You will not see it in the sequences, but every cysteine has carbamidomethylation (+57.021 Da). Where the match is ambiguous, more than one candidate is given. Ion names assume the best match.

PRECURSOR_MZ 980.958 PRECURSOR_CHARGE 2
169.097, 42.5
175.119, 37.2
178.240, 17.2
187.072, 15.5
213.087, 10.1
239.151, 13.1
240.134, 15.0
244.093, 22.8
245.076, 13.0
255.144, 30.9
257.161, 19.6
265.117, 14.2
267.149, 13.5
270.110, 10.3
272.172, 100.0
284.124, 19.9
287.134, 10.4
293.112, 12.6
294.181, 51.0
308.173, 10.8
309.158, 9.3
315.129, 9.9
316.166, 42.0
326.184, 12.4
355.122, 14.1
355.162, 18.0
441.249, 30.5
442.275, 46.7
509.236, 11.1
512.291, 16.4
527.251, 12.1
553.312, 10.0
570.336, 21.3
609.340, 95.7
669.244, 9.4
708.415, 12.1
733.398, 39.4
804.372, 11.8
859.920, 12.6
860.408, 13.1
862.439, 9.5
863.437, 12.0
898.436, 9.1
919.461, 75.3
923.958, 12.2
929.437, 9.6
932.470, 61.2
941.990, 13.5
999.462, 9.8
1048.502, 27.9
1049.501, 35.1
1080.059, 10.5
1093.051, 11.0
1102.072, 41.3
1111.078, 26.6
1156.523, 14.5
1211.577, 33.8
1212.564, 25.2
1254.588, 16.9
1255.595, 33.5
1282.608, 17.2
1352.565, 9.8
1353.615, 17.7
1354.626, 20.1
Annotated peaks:
mz,ion
294.181,y2
441.249,y3
512.291,y4
609.340,y5
708.415,y6
257.161,b2
1352.565,b12
239.151,b2-18
240.134,b2-17
326.184,b3-98
1254.588,b12-98
Proposed peptides:
1. KQS[Phospho]GKAAEDEEVPAFFK, 0.90
Chemical formula: C84H130N21O31P
Calculated mass: 1959.8979 Da
Backbone bonds with an ion: 6 of 16
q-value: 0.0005
Protein match: Dihydropyrimidinase-related protein 2 (Dpysl2, A0AAQ4VMY7)
Neutral mass: 1959.901 Da

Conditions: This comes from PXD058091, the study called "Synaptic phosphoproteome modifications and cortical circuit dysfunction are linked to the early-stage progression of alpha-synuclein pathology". The material is from Mus musculus. Protease for the digest: trypsin. Mass spectrometer Orbitrap Fusion Lumos, fragmentation HCD.